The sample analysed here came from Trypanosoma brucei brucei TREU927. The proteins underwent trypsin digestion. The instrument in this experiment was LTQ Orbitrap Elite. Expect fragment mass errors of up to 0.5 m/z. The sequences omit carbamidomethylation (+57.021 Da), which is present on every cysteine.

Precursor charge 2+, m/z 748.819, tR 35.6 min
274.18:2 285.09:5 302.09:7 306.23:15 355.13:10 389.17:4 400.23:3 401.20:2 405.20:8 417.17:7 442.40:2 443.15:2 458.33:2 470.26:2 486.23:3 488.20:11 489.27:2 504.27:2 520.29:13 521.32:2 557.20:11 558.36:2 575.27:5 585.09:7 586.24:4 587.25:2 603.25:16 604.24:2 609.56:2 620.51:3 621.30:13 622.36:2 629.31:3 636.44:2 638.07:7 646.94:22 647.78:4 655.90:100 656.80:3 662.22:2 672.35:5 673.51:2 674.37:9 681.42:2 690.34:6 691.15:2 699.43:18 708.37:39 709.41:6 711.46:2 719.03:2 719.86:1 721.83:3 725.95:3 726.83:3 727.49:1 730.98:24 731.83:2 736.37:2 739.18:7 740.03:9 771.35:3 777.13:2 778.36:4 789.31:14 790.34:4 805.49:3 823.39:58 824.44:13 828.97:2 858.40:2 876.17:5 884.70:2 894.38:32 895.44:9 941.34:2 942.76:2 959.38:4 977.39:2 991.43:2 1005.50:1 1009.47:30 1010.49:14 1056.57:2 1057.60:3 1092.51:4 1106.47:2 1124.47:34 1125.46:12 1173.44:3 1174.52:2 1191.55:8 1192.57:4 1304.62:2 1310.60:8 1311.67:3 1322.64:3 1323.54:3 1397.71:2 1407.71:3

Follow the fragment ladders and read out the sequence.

The precursor at m/z 748.819, charge 2+, has a neutral mass of 1495.623 Da.

For the y series, read from the C-terminus and start from water plus a proton (19.018):
y2 306.23: +287.21 = perhaps M + R, or T + W (order unknown)
y3 405.20: +98.97 = V
y4 520.29: +115.09 = D
y5 621.30: +101.01 = T
y6 708.37: +87.07 = S
y7 823.39: +115.02 = D
y8 894.38: +70.99 = A
y9 1009.47: +115.09 = D
y10 1124.47: +115.00 = D
y11 1310.60: +186.13 = W
Last y -> MH+ (whole peptide): 186.03 = perhaps W, or A + D, or E + G, or S + V (order unknown)

b series (read from the N-terminus; start 1.007, a proton):
b? 488.20: +487.19 = a stretch that the mass alone does not identify
b? 603.25: +115.05 = D
b? 674.37: +71.12 = A
b? 789.31: +114.94 = D
b? 977.39: +188.08 = perhaps G + M, or S + T (order unknown)
b? 1092.51: +115.12 = D
b? 1191.55: +99.04 = V
b? 1322.64: +131.09 = M
MH+ - H2O - last b ion: 155.98 = R

Putting the steps together: <186.03>WDDADSTDVMR. This is not a full sequence.

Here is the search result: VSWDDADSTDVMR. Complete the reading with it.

- VS: calculated 186.100, observed 186.03
The whole peptide comes to 1495.625 Da, against 1495.623 measured.

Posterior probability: 0.99
Peak annotations: y2 = 306.23 | y3 = 405.20 | y4 = 520.29 | y5 = 621.30 | y6 = 708.37 | y7 = 823.39 | y8 = 894.38 | y9 = 1009.47 | y10 = 1124.47 | y11 = 1310.60 | y11^2 = 655.90 | y12^2 = 699.43 | b4 = 488.20 | b5 = 603.25 | b6 = 674.37 | b7 = 789.31 | b9 = 977.39 | b10 = 1092.51 | b11 = 1191.55 | b12 = 1322.64 | y9-H2O = 991.43 | y10-H2O = 1106.47 | y11-H2O^2 = 646.94 | b3-H2O = 355.13 | b4-H2O = 470.26 | b7-H2O = 771.35 | b8-H2O = 858.40 | b9-H2O = 959.38 | b11-H2O = 1173.44 | a5 = 575.27 | prec-H2O^2 = 740.03 | b4+i = 489.27 | y4+i = 521.32 | y5+i = 622.36 | y6+i = 709.41 | b7+i = 790.34 | y7+i = 824.44 | y8+i = 895.44 | y9+i = 1010.49 | y10+i = 1125.46 | b11-H2O+i = 1174.52 | b11+i = 1192.57 | y11+i = 1311.67 | b12+i = 1323.54